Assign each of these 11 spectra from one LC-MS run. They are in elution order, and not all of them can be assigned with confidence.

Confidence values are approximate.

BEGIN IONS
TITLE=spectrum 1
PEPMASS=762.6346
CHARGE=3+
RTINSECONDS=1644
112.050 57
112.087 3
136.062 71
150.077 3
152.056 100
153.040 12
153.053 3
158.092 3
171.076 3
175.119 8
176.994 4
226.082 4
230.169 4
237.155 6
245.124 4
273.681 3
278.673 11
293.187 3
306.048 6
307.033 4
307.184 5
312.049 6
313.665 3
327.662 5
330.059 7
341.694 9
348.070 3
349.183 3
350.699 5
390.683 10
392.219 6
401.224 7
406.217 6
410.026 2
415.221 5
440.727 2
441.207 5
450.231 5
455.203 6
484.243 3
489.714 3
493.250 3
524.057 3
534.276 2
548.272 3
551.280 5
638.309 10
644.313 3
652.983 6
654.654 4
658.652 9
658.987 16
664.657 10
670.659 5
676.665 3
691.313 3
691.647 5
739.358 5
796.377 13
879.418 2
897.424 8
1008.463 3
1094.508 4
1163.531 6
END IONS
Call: (tmt)-SRT(ph)GS(ph)ESS(ph)QTGTSTTSSR (low); alternatively (tmt)-SRT(ph)GSES(ph)S(ph)QTGTSTTSSR (very low); alternatively (tmt)-SRT(ph)GS(ph)ES(ph)SQTGTSTTSSR (very low)
Fragment matches under the best match: 112.087 [immonium R-NH3] | 158.092 [y1-NH3] | 175.119 [y1] | 230.169 [tag ion] | 237.155 [b2++] | 245.124 [y2-NH3] | 278.673 [b3-H3PO4++] | 307.184 [b4-H3PO4++] | 327.662 [b3++] | 349.183 [y3] | 390.683 [b5-H3PO4++] | 450.231 [y4] | 455.203 [b6-H3PO4++] | 551.280 [y5] | 638.309 [y6] | 739.358 [y7] | 796.377 [y8] | 879.418 [y9-H2O] | 897.424 [y9] | 1008.463 [y10-NH3] | 1094.508 [y11-H3PO4]

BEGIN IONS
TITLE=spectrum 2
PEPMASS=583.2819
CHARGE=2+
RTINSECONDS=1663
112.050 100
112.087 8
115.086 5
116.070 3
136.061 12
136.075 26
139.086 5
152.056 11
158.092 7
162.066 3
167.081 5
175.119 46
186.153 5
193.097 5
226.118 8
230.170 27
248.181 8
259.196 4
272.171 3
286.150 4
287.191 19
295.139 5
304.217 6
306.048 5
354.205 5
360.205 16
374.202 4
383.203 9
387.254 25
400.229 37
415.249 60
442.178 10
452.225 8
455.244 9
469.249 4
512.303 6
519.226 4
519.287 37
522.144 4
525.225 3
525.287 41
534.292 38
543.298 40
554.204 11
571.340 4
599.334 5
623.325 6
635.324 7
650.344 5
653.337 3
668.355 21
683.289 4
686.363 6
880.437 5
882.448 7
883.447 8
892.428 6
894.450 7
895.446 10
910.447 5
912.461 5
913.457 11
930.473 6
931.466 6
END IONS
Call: (tmt)-GQPSS(ph)PQR (very high)
Modified residues: a TMT 6/10/11-plex tag on the N-terminus and phosphorylation on S5
Molecular formula: C42[13C]4H78N14[15N]O18P
Calculated mass: 1164.5491 Da
Error: +0.1 ppm
Backbone bonds with an ion: 6 of 7
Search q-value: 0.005
Fragment matches: 112.087 [immonium R-NH3] | 158.092 [y1-NH3] | 175.119 [y1] | 230.170 [tag ion] | 259.196 [a1] | 286.150 [y2-NH3] | 287.191 [b1] | 383.203 [y3-NH3] | 387.254 [a2] | 400.229 [y3] | 415.249 [b2] | 469.249 [y4-H3PO4] | 512.303 [b3] | 534.292 [parent-H3PO4++] | 571.340 [a4] | 599.334 [b4] | 653.337 [y6-H3PO4] | 668.355 [b5-H3PO4]

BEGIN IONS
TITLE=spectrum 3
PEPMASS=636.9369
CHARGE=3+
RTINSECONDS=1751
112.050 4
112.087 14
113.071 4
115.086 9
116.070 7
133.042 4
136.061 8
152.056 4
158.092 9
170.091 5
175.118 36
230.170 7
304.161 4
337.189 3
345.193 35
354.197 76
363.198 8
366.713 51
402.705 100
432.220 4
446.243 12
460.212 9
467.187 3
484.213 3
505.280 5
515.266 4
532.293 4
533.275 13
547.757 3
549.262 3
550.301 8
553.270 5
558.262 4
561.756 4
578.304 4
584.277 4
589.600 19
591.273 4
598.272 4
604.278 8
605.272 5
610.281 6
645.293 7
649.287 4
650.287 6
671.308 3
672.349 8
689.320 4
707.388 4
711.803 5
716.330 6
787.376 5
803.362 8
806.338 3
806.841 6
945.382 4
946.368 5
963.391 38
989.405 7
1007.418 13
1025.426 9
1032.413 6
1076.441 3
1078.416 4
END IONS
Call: (tmt)-DTSRN(deam)C(cam)S(ph)ASTSQER (moderate)
Fragment matches: 112.087 [immonium R-NH3] | 133.042 [immonium C(cam)] | 158.092 [y1-NH3] | 175.118 [y1] | 230.170 [tag ion] | 304.161 [y2] | 345.193 [b1] | 402.705 [b5++] | 432.220 [y3] | 446.243 [b2] | 460.212 [int(TSRN(deam))] | 505.280 [a3] | 515.266 [b3-H2O] | 533.275 [b3] | 604.278 [parent-H3PO4+++] | 672.349 [b4-NH3] | 689.320 [y6-H2O] | 787.376 [b5-NH3] | 1007.418 [y9-H3PO4]

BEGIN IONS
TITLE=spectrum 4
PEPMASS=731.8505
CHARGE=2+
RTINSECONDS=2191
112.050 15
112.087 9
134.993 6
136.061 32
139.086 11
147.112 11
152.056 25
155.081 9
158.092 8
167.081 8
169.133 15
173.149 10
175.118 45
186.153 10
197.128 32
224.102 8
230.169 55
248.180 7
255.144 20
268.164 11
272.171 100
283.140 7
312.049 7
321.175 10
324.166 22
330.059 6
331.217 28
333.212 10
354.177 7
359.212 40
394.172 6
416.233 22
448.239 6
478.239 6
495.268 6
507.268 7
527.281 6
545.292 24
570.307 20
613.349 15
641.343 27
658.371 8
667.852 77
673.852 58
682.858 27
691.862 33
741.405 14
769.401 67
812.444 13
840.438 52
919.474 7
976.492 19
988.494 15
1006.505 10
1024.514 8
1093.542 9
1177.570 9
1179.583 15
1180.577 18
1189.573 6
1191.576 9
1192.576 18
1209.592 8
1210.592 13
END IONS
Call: (tmt)-EGPGAQAPSS(ph)PR (high); alternatively (tmt)-EGPGAQAPS(ph)SPR (very low)
Modified residues: a TMT 6/10/11-plex tag on the N-terminus and phosphorylation on S10
Molecular formula: C55[13C]4H97N17[15N]O23P
Calculated mass: 1461.6816 Da
Error: +3.3 ppm
Backbone bonds with an ion: 9 of 11
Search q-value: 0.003
Fragment matches under the best match: 112.087 [immonium R-NH3] | 158.092 [y1-NH3] | 175.118 [y1] | 230.169 [tag ion] | 255.144 [y2-NH3] | 272.171 [y2] | 283.140 [int(GPGA)] | 331.217 [a1] | 354.177 [int(PGAQ)] | 359.212 [b1] | 416.233 [b2] | 570.307 [b4] | 613.349 [a5] | 641.343 [b5] | 682.858 [parent-H3PO4++] | 741.405 [a6] | 769.401 [b6] | 812.444 [a7] | 840.438 [b7] | 919.474 [b8-H2O] | 1006.505 [b9-H2O] | 1024.514 [b9] | 1093.542 [b10-H3PO4]

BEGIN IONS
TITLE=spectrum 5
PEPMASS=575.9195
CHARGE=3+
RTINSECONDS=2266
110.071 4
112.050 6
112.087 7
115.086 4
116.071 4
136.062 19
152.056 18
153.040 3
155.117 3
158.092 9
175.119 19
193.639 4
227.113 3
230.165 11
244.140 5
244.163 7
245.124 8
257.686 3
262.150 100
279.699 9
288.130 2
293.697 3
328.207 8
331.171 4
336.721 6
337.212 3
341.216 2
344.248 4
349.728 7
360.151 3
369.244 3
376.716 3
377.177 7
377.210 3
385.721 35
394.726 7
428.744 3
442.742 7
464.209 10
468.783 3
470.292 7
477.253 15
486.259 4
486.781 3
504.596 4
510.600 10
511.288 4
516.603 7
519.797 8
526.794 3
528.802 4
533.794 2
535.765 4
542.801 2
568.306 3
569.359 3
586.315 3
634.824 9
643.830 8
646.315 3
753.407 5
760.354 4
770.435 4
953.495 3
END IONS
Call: (tmt)-RTVSDNS(ph)LS(ph)N(deam)SR (high)
Modified residues: a TMT 6/10/11-plex tag on the N-terminus, phosphorylation on S7, phosphorylation on S9 and deamidation on N10
Molecular formula: C59[13C]4H111N20[15N]O31P2
Calculated mass: 1724.7335 Da
Error: +1.9 ppm
Backbone bonds with an ion: 8 of 11
Fragment matches: 112.087 [immonium R-NH3] | 158.092 [y1-NH3] | 175.119 [y1] | 193.639 [b1++] | 244.140 [y2-H2O] | 244.163 [b2++] | 245.124 [y2-NH3] | 262.150 [y2] | 293.697 [b3++] | 328.207 [b4-H2O++] | 337.212 [b4++] | 360.151 [y3-NH3] | 377.177 [y3] | 385.721 [b5-H2O++] | 394.726 [b5++] | 442.742 [b6-H2O++] | 470.292 [b2-NH3] | 486.259 [b7-H3PO4++] | 542.801 [b8-H3PO4++] | 569.359 [b3-NH3] | 770.435 [b5-H2O]

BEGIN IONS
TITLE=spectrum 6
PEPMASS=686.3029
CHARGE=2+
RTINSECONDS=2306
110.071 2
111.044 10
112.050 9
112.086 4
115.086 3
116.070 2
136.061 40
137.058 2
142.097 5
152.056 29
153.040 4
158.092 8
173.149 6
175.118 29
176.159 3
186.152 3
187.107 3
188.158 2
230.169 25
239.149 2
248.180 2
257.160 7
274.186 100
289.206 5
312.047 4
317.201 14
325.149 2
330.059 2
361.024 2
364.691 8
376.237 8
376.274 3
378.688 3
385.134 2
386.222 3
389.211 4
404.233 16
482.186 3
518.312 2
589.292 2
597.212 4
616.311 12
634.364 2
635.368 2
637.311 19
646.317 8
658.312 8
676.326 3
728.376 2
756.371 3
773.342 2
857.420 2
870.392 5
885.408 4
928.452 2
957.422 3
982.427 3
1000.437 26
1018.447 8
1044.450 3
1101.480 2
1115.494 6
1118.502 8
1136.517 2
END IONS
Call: (tmt)-SSPDS(ph)AEDVR (very high)
Modified residues: a TMT 6/10/11-plex tag on the N-terminus and phosphorylation on S5
Molecular formula: C49[13C]4H88N14[15N]O25P
Calculated mass: 1370.5918 Da
Error: -0.4 ppm
Backbone bonds with an ion: 7 of 9
Fragment matches: 112.086 [immonium R-NH3] | 158.092 [y1-NH3] | 175.118 [y1] | 230.169 [tag ion] | 257.160 [y2-NH3] | 274.186 [y2] | 289.206 [a1] | 317.201 [b1] | 376.237 [a2] | 386.222 [b2-H2O] | 389.211 [y3] | 404.233 [b2] | 589.292 [y5] | 616.311 [b4] | 637.311 [parent-H3PO4++] | 658.312 [y6-H3PO4] | 756.371 [b6-H3PO4] | 773.342 [y7-H3PO4] | 870.392 [y8-H3PO4] | 885.408 [b7-H3PO4] | 957.422 [y9-H3PO4] | 1000.437 [b8-H3PO4]

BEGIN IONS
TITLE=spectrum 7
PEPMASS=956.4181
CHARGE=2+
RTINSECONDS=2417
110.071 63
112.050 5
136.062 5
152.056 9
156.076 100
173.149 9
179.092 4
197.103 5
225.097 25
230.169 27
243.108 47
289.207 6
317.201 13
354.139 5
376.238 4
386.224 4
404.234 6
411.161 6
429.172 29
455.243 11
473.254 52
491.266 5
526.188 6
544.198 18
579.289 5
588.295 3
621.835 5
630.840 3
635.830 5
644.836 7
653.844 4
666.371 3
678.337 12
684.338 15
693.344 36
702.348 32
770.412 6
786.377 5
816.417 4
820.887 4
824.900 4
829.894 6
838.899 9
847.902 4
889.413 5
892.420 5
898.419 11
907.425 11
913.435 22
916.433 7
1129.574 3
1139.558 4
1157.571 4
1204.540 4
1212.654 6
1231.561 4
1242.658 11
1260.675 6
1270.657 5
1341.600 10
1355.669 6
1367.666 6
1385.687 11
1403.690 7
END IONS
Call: (tmt)-SSSPRGEAS(ph)SLN(deam)GESH (high)
Modified residues: a TMT 6/10/11-plex tag on the N-terminus, phosphorylation on S9 and deamidation on N12
Molecular formula: C70[13C]4H120N22[15N]O34P
Calculated mass: 1910.8210 Da
Error: +0.3 ppm
Backbone bonds with an ion: 7 of 15
Fragment matches: 110.071 [immonium H] | 156.076 [y1] | 225.097 [y2-H2O] | 230.169 [tag ion] | 243.108 [y2] | 289.207 [a1] | 317.201 [b1] | 354.139 [y3-H2O] | 376.238 [a2] | 386.224 [b2-H2O] | 404.234 [b2] | 411.161 [y4-H2O] | 429.172 [y4] | 473.254 [b3-H2O] | 491.266 [b3] | 526.188 [y5-H2O] | 544.198 [y5] | 579.289 [b10-H3PO4++] | 635.830 [b11-H3PO4++] | 693.344 [b12-H3PO4++] | 786.377 [b14-H3PO4++] | 829.894 [b15-H3PO4++] | 907.425 [parent-H3PO4++] | 1157.571 [b10-H3PO4] | 1270.657 [b11-H3PO4] | 1385.687 [b12-H3PO4]

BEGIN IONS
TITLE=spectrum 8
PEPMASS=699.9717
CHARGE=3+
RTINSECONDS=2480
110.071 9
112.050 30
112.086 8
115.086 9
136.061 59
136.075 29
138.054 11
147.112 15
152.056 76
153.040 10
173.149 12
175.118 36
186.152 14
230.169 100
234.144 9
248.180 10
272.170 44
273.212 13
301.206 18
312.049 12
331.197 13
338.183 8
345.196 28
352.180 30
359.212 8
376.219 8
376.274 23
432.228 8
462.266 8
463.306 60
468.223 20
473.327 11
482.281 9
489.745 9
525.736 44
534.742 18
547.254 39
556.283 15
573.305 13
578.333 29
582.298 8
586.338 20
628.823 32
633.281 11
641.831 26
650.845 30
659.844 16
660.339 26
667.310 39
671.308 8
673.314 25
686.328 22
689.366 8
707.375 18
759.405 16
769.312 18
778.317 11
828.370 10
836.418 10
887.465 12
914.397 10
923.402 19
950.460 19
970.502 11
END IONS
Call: (tmt)-DSDRYS(ph)DNEEDSK(tmt) (very high)
Modified residues: a TMT 6/10/11-plex tag on the N-terminus, phosphorylation on S6 and a TMT 6/10/11-plex tag on K13
Molecular formula: C76[13C]8H131N20[15N]2O38P
Calculated mass: 2096.8941 Da
Error: -0.4 ppm
Backbone bonds with an ion: 10 of 12
Fragment matches: 112.086 [immonium R-NH3] | 136.075 [immonium Y] | 230.169 [tag ion] | 345.196 [b1] | 352.180 [b4++] | 376.274 [y1] | 432.228 [b2] | 463.306 [y2] | 468.223 [b6-H3PO4++] | 525.736 [b7-H3PO4++] | 547.254 [b3] | 578.333 [y3] | 667.310 [parent-H3PO4+++] | 686.328 [b4-NH3] | 689.366 [y4-H2O] | 707.375 [y4] | 769.312 [b11-H3PO4++] | 828.370 [y12-H3PO4++] | 836.418 [y5] | 950.460 [y6]

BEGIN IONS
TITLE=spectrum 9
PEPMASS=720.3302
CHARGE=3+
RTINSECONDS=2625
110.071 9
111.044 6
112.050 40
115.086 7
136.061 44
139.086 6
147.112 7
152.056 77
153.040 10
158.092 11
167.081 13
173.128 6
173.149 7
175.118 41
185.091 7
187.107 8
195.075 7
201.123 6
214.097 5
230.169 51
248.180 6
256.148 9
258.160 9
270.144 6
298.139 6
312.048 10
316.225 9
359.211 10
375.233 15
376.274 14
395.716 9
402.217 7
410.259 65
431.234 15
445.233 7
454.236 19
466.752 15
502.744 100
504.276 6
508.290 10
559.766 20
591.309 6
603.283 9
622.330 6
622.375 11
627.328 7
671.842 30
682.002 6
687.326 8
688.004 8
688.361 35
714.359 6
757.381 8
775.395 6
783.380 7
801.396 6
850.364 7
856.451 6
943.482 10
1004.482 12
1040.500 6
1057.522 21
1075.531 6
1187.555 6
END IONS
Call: (tmt)-ERESSAN(deam)NS(ph)VSPSESLR (high)
Modified residues: a TMT 6/10/11-plex tag on the N-terminus, deamidation on N7 and phosphorylation on S9
Molecular formula: C80[13C]4H141N25[15N]O38P
Calculated mass: 2157.9742 Da
Error: -2.5 ppm
Backbone bonds with an ion: 11 of 16
Fragment matches: 158.092 [y1-NH3] | 175.118 [y1] | 230.169 [tag ion] | 258.160 [b2++] | 359.211 [b1] | 375.233 [y3] | 445.233 [b6++] | 502.744 [b7++] | 504.276 [y4] | 559.766 [b8++] | 591.309 [y5] | 627.328 [b3-NH3] | 687.326 [b11-H3PO4++] | 688.361 [y6] | 714.359 [b4-NH3] | 757.381 [y7-H2O] | 775.395 [y7] | 801.396 [b5-NH3] | 856.451 [y8-H2O] | 943.482 [y9-H3PO4] | 1004.482 [b7] | 1057.522 [y10-H3PO4] | 1187.555 [b9-H3PO4]

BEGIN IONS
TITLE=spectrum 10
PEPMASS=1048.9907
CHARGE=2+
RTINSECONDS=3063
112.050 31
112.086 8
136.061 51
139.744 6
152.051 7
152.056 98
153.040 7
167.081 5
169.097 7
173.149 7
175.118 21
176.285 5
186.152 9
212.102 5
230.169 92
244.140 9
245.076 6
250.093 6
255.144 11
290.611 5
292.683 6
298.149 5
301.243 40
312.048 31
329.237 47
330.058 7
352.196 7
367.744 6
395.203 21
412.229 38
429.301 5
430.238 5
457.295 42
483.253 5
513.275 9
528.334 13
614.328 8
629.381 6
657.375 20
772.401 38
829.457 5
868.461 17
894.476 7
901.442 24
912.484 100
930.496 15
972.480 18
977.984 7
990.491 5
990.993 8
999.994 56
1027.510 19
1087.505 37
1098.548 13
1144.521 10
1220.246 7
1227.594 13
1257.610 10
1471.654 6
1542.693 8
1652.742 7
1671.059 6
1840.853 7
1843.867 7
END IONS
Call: (tmt)-VQAEDEAN(deam)GLQT(ph)TPASR (high)
Modified residues: a TMT 6/10/11-plex tag on the N-terminus, deamidation on N8 and phosphorylation on T12
Molecular formula: C80[13C]4H139N23[15N]O36P
Calculated mass: 2095.9626 Da
Error: +2.0 ppm
Backbone bonds with an ion: 12 of 16
Fragment matches: 112.086 [immonium R-NH3] | 169.097 [int(PA)] | 175.118 [y1] | 230.169 [tag ion] | 244.140 [y2-H2O] | 245.076 [int(ED)] | 301.243 [a1] | 329.237 [b1] | 412.229 [y4-H2O] | 429.301 [a2] | 430.238 [y4] | 457.295 [b2] | 513.275 [y5-H2O] | 528.334 [b3] | 614.328 [y6-H3PO4] | 629.381 [a4] | 657.375 [b4] | 772.401 [b5] | 901.442 [b6] | 912.484 [y9-H3PO4] | 972.480 [b7] | 999.994 [parent-H3PO4++] | 1027.510 [y10-H3PO4] | 1087.505 [b8] | 1098.548 [y11-H3PO4] | 1144.521 [b9] | 1227.594 [y12-H3PO4] | 1257.610 [b10] | 1471.654 [y14-H3PO4] | 1542.693 [y15-H3PO4]

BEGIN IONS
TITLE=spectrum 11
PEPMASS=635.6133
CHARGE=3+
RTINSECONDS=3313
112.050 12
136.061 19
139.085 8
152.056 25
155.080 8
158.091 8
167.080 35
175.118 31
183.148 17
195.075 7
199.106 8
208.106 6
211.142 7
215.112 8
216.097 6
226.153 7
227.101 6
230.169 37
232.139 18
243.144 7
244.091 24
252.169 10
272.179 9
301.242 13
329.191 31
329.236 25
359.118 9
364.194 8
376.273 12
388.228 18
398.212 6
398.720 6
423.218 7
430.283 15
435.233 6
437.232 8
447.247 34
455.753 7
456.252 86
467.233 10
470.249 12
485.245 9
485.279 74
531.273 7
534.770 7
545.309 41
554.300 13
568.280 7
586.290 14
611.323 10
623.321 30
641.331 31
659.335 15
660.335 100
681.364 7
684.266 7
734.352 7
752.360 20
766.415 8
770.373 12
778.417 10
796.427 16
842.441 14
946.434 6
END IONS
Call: (tmt)-VTNDIS(ph)PESS(ph)PGVGR as its M+1 isotope (moderate)
Fragment matches: 158.091 [y1-NH3] | 175.118 [y1] | 215.112 [y2-NH3] | 230.169 [tag ion] | 232.139 [y2] | 243.144 [y5++] | 301.242 [a1] | 329.236 [b1] | 388.228 [y4] | 430.283 [b2] | 485.279 [y5] | 554.300 [y6-H3PO4] | 641.331 [y7-H3PO4] | 770.373 [y8-H3PO4]

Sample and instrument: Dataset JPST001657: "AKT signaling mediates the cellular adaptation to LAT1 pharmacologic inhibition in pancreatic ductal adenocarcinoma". The biological source of the sample is Homo sapiens. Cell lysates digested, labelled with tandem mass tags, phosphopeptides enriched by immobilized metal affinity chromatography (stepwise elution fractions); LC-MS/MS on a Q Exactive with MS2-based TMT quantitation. The digestion used trypsin. Instrument used: Q Exactive.